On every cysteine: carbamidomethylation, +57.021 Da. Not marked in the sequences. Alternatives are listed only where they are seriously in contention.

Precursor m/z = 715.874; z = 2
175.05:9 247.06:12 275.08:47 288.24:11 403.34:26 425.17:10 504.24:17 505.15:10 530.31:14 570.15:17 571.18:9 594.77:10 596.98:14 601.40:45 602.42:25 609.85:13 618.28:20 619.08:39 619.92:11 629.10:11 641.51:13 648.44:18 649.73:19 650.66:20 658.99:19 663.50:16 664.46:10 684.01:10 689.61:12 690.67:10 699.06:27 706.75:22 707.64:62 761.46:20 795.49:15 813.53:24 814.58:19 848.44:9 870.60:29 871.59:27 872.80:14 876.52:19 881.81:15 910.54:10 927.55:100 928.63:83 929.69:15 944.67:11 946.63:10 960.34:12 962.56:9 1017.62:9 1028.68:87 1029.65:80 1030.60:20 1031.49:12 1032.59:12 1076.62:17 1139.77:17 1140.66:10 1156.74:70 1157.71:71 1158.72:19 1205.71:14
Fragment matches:
  175.05 y1+
  288.24 y2+
  530.31 y4+
  601.40 y5+
  813.53 y7+
  870.60 y8+
  927.55 y9+
  1028.68 y10+
  1156.74 y11+
  658.99 y12++
  275.08 b2+
  504.24 b4+
  618.28 b6+
  910.54 y9-NH3+
  247.06 a2+
Proposed sequence: NCQTGGVIAEILR - near certain
Formula: C59H103N19O20S; Monoisotopic mass: 1429.7347 Da; Matched intensity: 34%; Cleavages seen: 10 of 12; Source protein: Nucleolar protein 56 (NOP56, O00567); Taxon: Homo sapiens; Precursor neutral mass: 1429.733 Da; Cleavage: one end was not made by the enzyme; Order not fixed by the main ion series: V7-I8, E10-I11

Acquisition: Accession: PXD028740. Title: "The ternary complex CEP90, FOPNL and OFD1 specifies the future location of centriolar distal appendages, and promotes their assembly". Source species: Homo sapiens. Experimental condition: strain: HEK293 Flp-In T-REx; material: centrosome-nucleus complexes; extract: streptavidin pull-down (BioID). For digestion, trypsin was used. Peptides were fragmented with CID and the spectra were recorded on Orbitrap Fusion. MS2 resolution: low (0.5 m/z tolerance).